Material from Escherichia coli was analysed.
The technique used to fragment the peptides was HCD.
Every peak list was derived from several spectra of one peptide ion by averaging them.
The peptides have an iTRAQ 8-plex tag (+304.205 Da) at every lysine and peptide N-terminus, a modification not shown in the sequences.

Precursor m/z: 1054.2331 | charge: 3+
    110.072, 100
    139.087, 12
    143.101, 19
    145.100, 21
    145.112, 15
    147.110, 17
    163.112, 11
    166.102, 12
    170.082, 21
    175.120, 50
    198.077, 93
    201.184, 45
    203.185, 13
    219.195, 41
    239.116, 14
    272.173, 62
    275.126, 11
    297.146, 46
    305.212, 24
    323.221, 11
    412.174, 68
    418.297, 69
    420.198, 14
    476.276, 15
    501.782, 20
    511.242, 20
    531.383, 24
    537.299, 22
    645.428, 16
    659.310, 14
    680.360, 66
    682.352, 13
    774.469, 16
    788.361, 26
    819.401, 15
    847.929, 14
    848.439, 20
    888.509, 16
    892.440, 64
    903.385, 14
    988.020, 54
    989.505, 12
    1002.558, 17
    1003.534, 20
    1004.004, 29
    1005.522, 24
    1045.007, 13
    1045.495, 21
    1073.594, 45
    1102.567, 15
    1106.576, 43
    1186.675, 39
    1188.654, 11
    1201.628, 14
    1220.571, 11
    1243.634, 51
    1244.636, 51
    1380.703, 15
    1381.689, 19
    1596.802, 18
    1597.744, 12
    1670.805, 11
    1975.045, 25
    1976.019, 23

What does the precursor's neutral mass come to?
Neutral mass: 3159.677 Da; formula: (m/z − 1.00728) × 3.

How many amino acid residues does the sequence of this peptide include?
It contains 23 residues.

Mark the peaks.
175.120 = y1 +R, 272.173 = y2 +P, 659.310 = y6, 788.361 = y7 +E, 903.385 = y8 +D, 1596.802 = y11 +NFK, 1975.045 = y15, 988.020 = y15++, 418.297 = b1 +L, 531.383 = b2 +L, 645.428 = b3 +N, 774.469 = b4 +E, 888.509 = b5 +N, 1002.558 = b6 +N, 1073.594 = b7 +A, 1186.675 = b8 +L, 305.212 = whole tag, 1976.019 = y15 M+1

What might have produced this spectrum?
LLNENNALPPLANFKDESGNEPR
Confidence: 99%

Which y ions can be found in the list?
y1, y2, y6, y7, y8, y11 and y15.

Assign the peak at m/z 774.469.
m/z 774.469 is due to b4, that is, the first 4 residues (LLNE), charge 1+.

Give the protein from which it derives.
Phosphoethanolamine transferase EptC (eptC, P0CB39), residues 215 to 237.